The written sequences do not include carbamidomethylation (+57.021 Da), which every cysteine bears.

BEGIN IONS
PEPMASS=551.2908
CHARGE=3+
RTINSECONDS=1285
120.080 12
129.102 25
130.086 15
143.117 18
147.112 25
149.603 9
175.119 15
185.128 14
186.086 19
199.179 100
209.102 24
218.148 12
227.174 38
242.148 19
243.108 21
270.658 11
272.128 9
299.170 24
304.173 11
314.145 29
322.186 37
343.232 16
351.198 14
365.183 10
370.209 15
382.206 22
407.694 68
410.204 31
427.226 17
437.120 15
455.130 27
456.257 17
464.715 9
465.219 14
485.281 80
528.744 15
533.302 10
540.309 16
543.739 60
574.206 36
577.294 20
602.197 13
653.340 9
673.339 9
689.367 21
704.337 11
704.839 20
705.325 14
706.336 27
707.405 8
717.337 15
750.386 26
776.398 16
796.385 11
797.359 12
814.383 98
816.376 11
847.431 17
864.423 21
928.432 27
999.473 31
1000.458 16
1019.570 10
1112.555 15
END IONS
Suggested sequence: ILQNALANPNM(+15.99)THAK
Reliability: confident
Could also be: none in contention
PTMs: oxidation on M11
Elemental formula: C70H118N22O22S
Monoisotopic mass: 1650.8512 Da
Error: -0.4 ppm
Cleavages seen: 9 of 14
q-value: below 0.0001
Protein match: Kinetochore-associated protein rod-1 (rod-1, Q20849)
Protein positions: 717-731
Protein's organism: Caenorhabditis elegans
Order taken from the database: Q3-A5, N10-M11, T12-H13
Peak assignments:
129.102: y(1)-18
130.086: y(1)-17
147.112: y(1)
199.179: a(2)
218.148: y(2)
227.174: b(2)
299.170: int. NAL
314.145: int. QNA
370.209: int. NALA
407.694: y(7)(2+)
427.226: int. LQNA
456.257: y(4)
464.715: y(8)(2+)
540.309: b(5)
704.337: y(13)-18(2+)
704.839: y(13)-17(2+)
707.405: b(7)-17
717.337: y(6)
750.386: y(7)-64
796.385: y(7)-18
797.359: y(7)-17
814.383: y(7)
864.423: y(8)-64
928.432: y(8)
999.473: y(9)
1112.555: y(10)

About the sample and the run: The sample was sourced from Caenorhabditis elegans. Sample conditions: material: embryos; treatment: heat stress (26 °C); extract: GFP-Trap immunoprecipitation. Enzymatic digestion was performed using trypsin. Fragment spectra were generated by HCD and measured on Orbitrap Exploris 480.